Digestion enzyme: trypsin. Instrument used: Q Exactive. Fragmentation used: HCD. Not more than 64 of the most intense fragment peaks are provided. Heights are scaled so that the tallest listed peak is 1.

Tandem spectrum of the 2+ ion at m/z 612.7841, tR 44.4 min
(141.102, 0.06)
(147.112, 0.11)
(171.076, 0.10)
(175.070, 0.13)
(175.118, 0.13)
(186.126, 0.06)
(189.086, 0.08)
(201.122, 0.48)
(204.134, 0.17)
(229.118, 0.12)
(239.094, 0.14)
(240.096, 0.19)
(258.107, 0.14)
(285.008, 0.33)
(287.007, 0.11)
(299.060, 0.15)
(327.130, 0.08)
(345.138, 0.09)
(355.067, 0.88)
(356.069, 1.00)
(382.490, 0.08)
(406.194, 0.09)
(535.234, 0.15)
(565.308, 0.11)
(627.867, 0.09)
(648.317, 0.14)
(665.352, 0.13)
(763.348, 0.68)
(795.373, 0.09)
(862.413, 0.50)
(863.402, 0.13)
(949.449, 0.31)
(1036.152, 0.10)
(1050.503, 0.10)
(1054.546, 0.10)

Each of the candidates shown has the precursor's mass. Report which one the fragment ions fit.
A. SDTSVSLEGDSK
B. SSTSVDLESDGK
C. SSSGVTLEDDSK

Answer: B (SSTSVDLESDGK).

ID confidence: 0.99
Peak annotations: 763.348 = y7; 862.413 = y8; 949.449 = y9; 204.134 = y2; 535.234 = y5; 258.107 = b3-H2O; 648.317 = y6; 175.070 = b2; 147.112 = y1; 1050.503 = y10; 406.194 = y4; 345.138 = b4-H2O